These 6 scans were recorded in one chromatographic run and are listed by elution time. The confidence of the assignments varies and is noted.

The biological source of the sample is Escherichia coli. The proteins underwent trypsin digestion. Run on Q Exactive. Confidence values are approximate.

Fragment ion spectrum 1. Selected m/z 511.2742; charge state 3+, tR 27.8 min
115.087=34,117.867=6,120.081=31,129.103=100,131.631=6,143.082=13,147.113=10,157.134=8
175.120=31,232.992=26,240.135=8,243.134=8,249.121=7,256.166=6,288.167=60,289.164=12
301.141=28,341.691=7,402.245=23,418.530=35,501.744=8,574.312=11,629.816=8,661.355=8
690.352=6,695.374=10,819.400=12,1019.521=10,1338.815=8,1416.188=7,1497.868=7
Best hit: AALEKSLEDTK[Carbamidomethyl]NR
Conf.: 0.70
Other contenders: none in contention
Explained peaks: 115.09 (a2), 143.08 (b2), 175.12 (y1), 256.17 (b3), 288.17 (y4++), 289.16 (y2), 501.74 (y8-NH3++), 574.31 (y9++), 629.82 (y10-H2O++), 690.35 (y5), 695.37 (y11++), 819.40 (y6), 1019.52 (y8)

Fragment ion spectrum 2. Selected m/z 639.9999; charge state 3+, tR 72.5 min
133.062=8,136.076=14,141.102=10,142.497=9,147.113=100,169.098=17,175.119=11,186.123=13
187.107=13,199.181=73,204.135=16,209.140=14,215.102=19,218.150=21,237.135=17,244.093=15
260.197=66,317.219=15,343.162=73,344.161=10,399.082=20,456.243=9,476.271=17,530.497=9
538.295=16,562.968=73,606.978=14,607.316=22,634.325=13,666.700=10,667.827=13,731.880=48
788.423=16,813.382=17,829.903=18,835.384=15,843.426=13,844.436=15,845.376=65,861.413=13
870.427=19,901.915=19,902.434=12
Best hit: VDQLK[Carbamidomethyl]SDQSRLDSELK
Conf.: 0.35
Other contenders: VDQLKSD[Carbamidomethyl]QSRLDSELK (prob. 0.35)
Explained peaks under the best match: 147.11 (y1), 187.11 (a2), 215.10 (b2), 244.09 (int. DQ), 260.20 (y2), 343.16 (b3), 456.24 (b4), 476.27 (y4), 538.30 (y9++), 606.98 (y15+++), 607.32 (y15+++ iso1), 634.33 (precursor-NH3+++), 731.88 (y12++), 788.42 (y13++), 829.90 (b14++), 843.43 (b7)

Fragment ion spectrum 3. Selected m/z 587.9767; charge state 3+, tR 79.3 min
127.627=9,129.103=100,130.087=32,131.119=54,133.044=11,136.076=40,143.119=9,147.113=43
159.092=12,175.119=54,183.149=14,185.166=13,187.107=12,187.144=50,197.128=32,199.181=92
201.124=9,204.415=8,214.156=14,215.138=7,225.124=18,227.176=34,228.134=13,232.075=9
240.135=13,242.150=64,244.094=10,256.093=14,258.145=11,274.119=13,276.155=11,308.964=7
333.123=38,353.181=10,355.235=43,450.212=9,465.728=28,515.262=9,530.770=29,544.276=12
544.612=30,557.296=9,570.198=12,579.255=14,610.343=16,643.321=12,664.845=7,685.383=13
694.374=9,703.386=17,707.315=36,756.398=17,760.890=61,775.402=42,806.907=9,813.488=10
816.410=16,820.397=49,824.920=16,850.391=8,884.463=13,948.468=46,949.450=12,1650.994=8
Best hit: IQDWYDKKGPAAIQ[Deamidated]K
Conf.: 0.98
Other contenders: none in contention
Explained peaks: 129.10 (y1-H2O), 130.09 (y1-NH3), 136.08 (imm(Y)), 147.11 (y1), 159.09 (imm(W)), 214.16 (a2), 225.12 (b2-NH3), 240.14 (int. PAA), 242.15 (b2), 258.15 (y2-H2O), 276.16 (y2), 610.34 (y11++), 643.32 (b11-NH3++), 685.38 (y7), 694.37 (y12-H2O++), 703.39 (y12++), 760.89 (y13++), 813.49 (y8), 816.41 (y14-NH3++), 824.92 (y14++), 949.45 (b7)

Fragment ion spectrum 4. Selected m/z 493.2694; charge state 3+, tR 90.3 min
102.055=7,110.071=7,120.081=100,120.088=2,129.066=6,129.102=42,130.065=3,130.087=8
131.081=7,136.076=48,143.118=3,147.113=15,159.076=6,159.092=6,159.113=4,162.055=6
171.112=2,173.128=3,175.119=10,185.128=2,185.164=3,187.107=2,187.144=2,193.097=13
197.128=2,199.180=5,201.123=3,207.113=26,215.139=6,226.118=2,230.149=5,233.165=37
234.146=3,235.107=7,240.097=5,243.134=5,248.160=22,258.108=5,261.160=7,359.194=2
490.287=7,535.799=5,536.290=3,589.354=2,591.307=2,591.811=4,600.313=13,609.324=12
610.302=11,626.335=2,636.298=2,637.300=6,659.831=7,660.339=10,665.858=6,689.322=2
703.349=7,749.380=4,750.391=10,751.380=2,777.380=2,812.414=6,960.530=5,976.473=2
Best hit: FLEQQ[Deamidated]NKVLETK
Conf.: 0.55
Other contenders: FLEQQN[Deamidated]KVLETK (prob. 0.40)
Explained peaks under the best match: 102.06 (imm(E)), 120.08 (imm(F)), 129.10 (y1-H2O), 130.09 (y1-NH3), 147.11 (y1), 215.14 (int. LE-CO), 230.15 (y2-H2O), 233.17 (a2), 240.10 (int. EQ-H2O), 243.13 (int. LE), 248.16 (y2), 258.11 (int. EQ), 261.16 (b2), 359.19 (y3-H2O), 490.29 (y4), 535.80 (y9-H2O++), 536.29 (y9-NH3++), 589.35 (y5), 600.31 (y10-H2O++), 609.32 (y10++), 665.86 (y11++), 960.53 (y8)

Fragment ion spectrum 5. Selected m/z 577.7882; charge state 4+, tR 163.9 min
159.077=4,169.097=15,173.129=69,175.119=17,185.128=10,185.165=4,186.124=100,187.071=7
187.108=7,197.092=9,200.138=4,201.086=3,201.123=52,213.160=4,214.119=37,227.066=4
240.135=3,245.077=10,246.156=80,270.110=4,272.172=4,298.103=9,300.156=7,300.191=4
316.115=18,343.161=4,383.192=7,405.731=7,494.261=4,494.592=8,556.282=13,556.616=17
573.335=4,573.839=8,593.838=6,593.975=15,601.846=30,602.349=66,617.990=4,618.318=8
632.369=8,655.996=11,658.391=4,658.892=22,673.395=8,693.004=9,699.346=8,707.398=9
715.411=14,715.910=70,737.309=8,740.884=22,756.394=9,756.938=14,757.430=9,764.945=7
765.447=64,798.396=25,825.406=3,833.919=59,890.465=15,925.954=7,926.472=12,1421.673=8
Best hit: NVQ[Deamidated]DAIADAEQRGEHALKDAR
Conf.: 0.90
Other contenders: NVQDAIADAEQRGEHALKDAR isolated at M+1 (prob. 0.05)
Explained peaks under the best match: 175.12 (y1), 186.12 (a2), 197.09 (b2-NH3), 214.12 (b2), 246.16 (y2), 300.16 (int. DAI), 316.12 (int. Q[Deamidated]DA), 343.16 (b3), 405.73 (y7++), 494.26 (y13+++), 556.28 (y15+++), 556.62 (y15+++ iso1), 593.98 (y16+++), 656.00 (y18+++), 673.40 (y6), 740.88 (y13++), 798.40 (y14++), 825.41 (y15-NH3++), 833.92 (y15++), 890.47 (y16++)

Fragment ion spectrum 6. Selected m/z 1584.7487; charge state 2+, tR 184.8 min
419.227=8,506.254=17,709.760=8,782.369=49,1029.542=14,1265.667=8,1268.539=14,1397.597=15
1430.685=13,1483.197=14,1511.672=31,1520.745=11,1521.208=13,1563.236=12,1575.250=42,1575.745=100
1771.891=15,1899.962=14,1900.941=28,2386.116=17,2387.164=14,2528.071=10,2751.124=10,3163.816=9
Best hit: MRLEKEIETYHNLLEGGQEDFESSGAGK isolated at M+1
Conf.: 0.65
Other contenders: MRLEKEIETYHN[Deamidated]LLEGGQEDFESSGAGK (prob. 0.25)
Explained peaks under the best match: 419.23 (y5), 506.25 (y6), 782.37 (y8), 1029.54 (b8), 1268.54 (y13), 1397.60 (y14), 1430.69 (b11), 1575.25 (precursor-H2O++), 1575.75 (precursor-NH3++), 1899.96 (b15), 2386.12 (b20)